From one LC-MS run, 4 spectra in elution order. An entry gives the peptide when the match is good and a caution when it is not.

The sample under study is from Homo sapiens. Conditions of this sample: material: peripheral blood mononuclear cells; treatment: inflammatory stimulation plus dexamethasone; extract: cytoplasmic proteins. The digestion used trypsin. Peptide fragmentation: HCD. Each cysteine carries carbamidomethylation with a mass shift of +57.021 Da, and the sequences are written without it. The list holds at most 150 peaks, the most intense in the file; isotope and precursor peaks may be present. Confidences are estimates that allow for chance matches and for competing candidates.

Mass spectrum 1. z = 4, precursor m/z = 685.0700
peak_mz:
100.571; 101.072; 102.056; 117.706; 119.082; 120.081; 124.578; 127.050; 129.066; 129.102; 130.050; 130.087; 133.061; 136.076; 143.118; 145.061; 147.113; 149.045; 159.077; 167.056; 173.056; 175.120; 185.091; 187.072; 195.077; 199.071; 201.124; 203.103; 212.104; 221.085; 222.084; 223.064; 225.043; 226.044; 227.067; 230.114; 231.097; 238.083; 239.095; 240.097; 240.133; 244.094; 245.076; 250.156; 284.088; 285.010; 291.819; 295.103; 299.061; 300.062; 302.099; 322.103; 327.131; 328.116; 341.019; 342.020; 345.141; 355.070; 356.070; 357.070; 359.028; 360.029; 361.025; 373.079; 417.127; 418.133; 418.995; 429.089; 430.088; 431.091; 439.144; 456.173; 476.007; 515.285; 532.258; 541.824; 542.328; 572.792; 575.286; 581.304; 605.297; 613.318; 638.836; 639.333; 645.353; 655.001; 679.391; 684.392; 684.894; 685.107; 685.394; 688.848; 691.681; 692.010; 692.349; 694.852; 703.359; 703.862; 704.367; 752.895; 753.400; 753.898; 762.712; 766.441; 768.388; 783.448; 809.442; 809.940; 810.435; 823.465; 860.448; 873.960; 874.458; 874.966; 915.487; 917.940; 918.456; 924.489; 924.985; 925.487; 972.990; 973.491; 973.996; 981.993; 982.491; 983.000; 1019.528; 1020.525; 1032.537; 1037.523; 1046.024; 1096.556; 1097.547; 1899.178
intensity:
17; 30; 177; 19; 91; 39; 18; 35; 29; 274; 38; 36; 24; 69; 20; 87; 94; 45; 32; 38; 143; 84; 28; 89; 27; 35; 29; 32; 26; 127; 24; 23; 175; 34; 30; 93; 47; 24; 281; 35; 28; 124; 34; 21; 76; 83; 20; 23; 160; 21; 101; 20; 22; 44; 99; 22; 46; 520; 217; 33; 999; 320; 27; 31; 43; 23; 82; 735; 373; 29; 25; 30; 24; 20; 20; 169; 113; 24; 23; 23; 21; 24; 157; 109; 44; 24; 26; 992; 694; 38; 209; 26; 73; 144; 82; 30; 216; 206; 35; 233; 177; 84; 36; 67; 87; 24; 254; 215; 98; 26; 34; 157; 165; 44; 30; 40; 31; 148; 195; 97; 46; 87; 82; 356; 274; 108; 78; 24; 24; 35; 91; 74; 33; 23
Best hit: DGEDQ[+0.9840]TQDTELVETRPAGDRTFQK
Assignment confidence: tentative, 60%
Alternatives: DGEDQTQDTELVETRPAGDRTFQK at M+1, doubtful, 35%
Fragment ions (best match): 981.99 y17^2; 129.10 y1-H2O; 982.49 y17^2 13C; 809.44 y14^2; 752.90 y13^2; 703.36 y12^2; 809.94 y14^2 13C; 703.86 y12^2 13C; 924.99 y16^2 13C; 753.40 y13^2 13C; 102.06 E immonium; 874.46 y15^2 13C; 638.84 y11^2; 873.96 y15^2; 924.49 y16^2; 173.06 b2; 244.09 internal-AGD; 639.33 y11^2 13C; 983.00 y17^2 13C2; 302.10 b3; 810.44 y14^2 13C2; 925.49 y16^2 13C2; 147.11 y1; 1046.02 y18^2; 973.49 y17-NH3^2; 145.06 a2; 753.90 y13^2 13C2; 974.00 y17-NH3^2 13C; 1019.53 y9; 284.09 b3-H2O; 1096.56 y19^2; 345.14 internal-TQD; 972.99 y17-H2O^2; 874.97 y15^2 13C2; 417.13 b4; 120.08 F immonium; 130.09 y1-NH3; 1037.52 y18-NH3^2; 704.37 y12^2 13C2; 694.85 y12-NH3^2; 101.07 Q immonium; 915.49 y16-H2O^2; 679.39 y5; 1020.53 y9 13C; 655.00 y17^3; 418.13 b4 13C; 327.13 internal-TQD-H2O

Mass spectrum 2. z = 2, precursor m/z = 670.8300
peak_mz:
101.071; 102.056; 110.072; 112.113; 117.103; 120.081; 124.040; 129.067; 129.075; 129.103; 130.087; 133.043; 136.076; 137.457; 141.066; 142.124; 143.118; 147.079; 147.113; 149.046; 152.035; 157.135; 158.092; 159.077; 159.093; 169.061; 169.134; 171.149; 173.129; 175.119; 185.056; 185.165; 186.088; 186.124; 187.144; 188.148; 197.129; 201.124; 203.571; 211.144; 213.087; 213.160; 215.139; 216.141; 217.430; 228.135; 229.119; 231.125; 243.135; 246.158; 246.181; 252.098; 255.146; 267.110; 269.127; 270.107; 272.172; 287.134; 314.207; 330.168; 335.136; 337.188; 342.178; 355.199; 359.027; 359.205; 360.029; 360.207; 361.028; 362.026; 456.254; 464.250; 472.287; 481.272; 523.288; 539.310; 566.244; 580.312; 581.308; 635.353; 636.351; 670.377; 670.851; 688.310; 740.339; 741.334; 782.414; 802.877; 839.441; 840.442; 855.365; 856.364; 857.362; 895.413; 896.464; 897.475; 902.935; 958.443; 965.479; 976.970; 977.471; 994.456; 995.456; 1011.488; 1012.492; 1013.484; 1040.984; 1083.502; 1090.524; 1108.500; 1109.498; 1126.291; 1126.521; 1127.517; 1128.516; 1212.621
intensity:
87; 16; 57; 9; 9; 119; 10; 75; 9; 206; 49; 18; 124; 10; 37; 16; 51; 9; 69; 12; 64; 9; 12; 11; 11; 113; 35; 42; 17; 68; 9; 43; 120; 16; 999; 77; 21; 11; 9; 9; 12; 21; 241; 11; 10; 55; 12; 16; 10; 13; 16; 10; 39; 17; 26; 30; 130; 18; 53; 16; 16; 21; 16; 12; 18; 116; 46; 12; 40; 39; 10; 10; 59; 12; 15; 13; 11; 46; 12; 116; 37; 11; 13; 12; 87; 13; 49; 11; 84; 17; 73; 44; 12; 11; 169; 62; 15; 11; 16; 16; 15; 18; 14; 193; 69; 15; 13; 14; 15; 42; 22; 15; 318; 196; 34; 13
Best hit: TLDN[+0.9840]GGFYISPR
Assignment confidence: confident, 99%
Modifications: deamidation on N4 | Bond coverage: 10 of 11
Fragment ions: 187.14 a2; 1126.52 y10; 215.14 b2; 1127.52 y10 13C; 1011.49 y9; 896.46 y8; 272.17 y2; 136.08 Y immonium; 120.08 F immonium; 359.21 y3; 635.35 y5; 839.44 y7; 188.15 a2 13C; 1012.49 y9 13C; 175.12 y1; 897.48 y8 13C; 472.29 y4; 782.41 y6; 1108.50 y10-H2O; 255.15 y2-NH3; 636.35 y5 13C; 1128.52 y10 13C2; 1109.50 y10-H2O 13C; 197.13 b2-H2O; 994.46 y9-NH3; 173.13 internal-IS-CO; 840.44 y7 13C; 342.18 y3-NH3; 330.17 b3; 995.46 y9-NH3 13C; 360.21 y3 13C; 158.09 y1-NH3; 229.12 internal-LD; 216.14 b2 13C; 201.12 internal-IS

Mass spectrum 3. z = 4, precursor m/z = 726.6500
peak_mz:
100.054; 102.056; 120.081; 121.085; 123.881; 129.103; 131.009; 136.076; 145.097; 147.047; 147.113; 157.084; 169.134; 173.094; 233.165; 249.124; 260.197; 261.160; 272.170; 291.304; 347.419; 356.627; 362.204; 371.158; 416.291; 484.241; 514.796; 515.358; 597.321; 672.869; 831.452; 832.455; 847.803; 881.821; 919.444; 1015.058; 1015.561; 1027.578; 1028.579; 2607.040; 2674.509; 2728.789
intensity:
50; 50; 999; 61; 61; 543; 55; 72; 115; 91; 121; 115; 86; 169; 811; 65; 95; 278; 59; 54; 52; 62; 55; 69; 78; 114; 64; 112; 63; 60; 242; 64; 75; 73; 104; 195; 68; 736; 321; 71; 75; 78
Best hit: LFTAESLIGLKN[+0.9840]PEKSFPVNSDVGVLK
Assignment confidence: fairly confident, 90%
Modifications: deamidation on N12 | Bond coverage: 9 of 26
Fragment ions: 120.08 F immonium; 233.17 a2; 1027.58 y10; 129.10 y1-H2O; 1028.58 y10 13C; 261.16 b2; 831.45 y8; 1015.06 y19^2; 173.09 internal-TA; 147.11 y1; 145.10 internal-TA-CO; 515.36 y5; 260.20 y2; 416.29 y4; 881.82 y25^3; 1015.56 y19^2 13C; 249.12 internal-FT; 832.46 y8 13C; 121.09 F immonium 13C; 362.20 b3; 102.06 E immonium

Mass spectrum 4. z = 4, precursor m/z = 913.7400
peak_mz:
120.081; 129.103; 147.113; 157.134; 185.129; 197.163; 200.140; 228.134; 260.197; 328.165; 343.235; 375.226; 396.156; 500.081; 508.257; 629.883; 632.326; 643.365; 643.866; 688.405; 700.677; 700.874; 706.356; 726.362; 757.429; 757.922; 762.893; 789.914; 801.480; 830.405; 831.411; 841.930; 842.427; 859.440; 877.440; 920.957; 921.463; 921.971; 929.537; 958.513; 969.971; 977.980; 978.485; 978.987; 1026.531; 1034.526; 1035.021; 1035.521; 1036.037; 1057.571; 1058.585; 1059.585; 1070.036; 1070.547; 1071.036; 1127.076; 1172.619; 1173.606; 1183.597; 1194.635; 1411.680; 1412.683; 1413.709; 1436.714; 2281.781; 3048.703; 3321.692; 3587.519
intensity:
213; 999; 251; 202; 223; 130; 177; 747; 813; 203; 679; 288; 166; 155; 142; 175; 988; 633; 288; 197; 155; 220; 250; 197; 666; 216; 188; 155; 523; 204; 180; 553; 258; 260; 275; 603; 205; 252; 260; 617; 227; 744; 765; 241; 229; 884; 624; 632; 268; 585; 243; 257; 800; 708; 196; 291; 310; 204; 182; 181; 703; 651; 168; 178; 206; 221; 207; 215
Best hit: KLTPFTIQENLNLALNSASAIGCHVVNIGAEDLK at M+1
Assignment confidence: leaning, 80%
Alternatives: KLTPFTIQEN[+0.9840]LNLALNSASAIGCHVVNIGAEDLK, doubtful, 5%
Fragment ions (best match): 129.10 y1-H2O; 632.33 y6; 1034.53 y20^2; 260.20 y2; 1070.04 y21^2; 978.49 y19^2 13C; 228.13 internal-NL; 977.98 y19^2; 1411.68 y13; 343.24 b3; 1412.68 y13 13C; 643.37 b11^2; 1035.52 y20^2 13C2; 1035.02 y20^2 13C; 958.51 y9; 920.96 y18^2; 1057.57 y10; 841.93 y16^2; 801.48 b7; 1172.62 b10; 643.87 b11^2 13C; 375.23 y3; 877.44 y17^2; 929.54 b8; 859.44 y8; 842.43 y16^2 13C; 921.97 y18^2 13C2; 147.11 y1; 706.36 y13^2; 978.99 y19^2 13C2; 185.13 internal-LA; 120.08 F immonium; 921.46 y18^2 13C; 157.13 internal-LA-CO; 688.41 b6; 762.89 y14^2; 1183.60 y23^2; 1194.64 y11; 200.14 internal-NL-CO; 789.91 y15-NH3^2